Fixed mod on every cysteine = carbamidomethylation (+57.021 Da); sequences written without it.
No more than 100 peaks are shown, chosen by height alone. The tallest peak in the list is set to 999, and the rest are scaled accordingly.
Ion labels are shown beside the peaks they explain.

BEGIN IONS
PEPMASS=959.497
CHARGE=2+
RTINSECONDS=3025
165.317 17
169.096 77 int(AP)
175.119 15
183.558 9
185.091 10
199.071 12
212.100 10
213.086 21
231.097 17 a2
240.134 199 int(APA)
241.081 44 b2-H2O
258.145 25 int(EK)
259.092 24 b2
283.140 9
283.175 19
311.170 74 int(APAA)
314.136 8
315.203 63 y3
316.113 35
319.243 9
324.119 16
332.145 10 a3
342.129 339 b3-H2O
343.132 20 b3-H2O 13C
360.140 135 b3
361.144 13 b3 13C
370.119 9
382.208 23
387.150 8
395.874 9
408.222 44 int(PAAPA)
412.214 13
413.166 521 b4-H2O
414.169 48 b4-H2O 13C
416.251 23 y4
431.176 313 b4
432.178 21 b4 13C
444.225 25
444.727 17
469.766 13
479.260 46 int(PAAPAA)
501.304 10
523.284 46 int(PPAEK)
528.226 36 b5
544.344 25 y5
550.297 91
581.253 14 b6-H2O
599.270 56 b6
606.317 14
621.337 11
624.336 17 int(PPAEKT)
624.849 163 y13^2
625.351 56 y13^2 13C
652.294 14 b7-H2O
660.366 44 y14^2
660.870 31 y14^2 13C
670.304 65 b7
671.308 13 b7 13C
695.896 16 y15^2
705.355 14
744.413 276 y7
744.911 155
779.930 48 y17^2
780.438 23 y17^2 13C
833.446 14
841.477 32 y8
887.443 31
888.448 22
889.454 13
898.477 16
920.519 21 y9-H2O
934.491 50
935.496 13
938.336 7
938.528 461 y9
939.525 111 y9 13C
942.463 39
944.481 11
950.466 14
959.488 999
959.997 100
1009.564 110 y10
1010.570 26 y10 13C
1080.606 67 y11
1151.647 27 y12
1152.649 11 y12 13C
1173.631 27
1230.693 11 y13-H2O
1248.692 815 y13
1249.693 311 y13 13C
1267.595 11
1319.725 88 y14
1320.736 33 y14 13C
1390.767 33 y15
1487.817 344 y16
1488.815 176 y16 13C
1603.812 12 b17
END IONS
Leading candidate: [Acetyl]-SETAPAAPAAAPPAEKTPAK
Posterior probability: 0.99
Elemental formula: C84H136N22O29 | Calculated monoisotopic mass: 1916.9844 Da | Explained intensity: 74% | Bonds covered: 15 of 19 | Protein: H1.2 linker histone, cluster member (LOC100752904, G3HDU1) | Protein positions: 2-21 | Protein's organism: Cricetulus griseus | Order not fixed by the main ion series: S1-E2, A14-E15, P18-K20

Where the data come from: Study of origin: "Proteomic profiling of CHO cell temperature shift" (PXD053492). The sample was taken from Cricetulus griseus. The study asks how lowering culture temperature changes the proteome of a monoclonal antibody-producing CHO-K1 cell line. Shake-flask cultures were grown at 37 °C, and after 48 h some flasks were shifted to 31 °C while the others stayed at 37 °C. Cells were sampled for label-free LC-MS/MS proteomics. Experimental condition: strain: CHO-K1 (monoclonal antibody producing); material: cells; medium: SFM-II; treatment: temperature shift to 31 °C. Digestion of the proteins employed trypsin. Instrument: Orbitrap Eclipse; fragmentation: HCD.